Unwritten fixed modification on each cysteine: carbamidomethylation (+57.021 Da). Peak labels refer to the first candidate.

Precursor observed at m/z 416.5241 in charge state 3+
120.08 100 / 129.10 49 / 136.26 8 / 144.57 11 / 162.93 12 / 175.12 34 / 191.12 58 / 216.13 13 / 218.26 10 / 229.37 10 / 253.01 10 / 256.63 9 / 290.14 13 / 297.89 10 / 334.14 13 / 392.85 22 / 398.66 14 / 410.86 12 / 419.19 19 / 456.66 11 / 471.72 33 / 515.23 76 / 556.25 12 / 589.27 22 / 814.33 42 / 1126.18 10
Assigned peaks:
175.12: y1
290.14: y2
419.19: y3
556.25: y4
814.33: y6
471.72: y7^2
515.23: y8^2
392.85: y9^3
334.14: y5-H2O^2
398.66: y6-H2O^2
191.12: a2
216.13: int SK
120.08: immonium F
Rank 1: AFSKEEHEDR
Confidence: near certain, 99%
Modifications: none
Formula: C52H78N16O20
Monoisotopic mass: 1246.5578 Da
Bonds covered: 8 of 9
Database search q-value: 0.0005
Protein match: Transcription initiation factor IIB (tfb1, A0A060HC45)
Protein positions: 51-60
Precursor neutral mass: 1246.550 Da

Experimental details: Sample organism: Nitrososphaera viennensis EN76. Experimental condition: strain: EN76; material: membrane protein complex (ammonia monooxygenase band); treatment: DSSO cross-linking; medium: freshwater medium with ammonium chloride and pyruvate, continuous culture; extract: DDM membrane extract, BN-PAGE band 7. Protease: trypsin. Data were collected with HCD fragmentation on Q Exactive HF.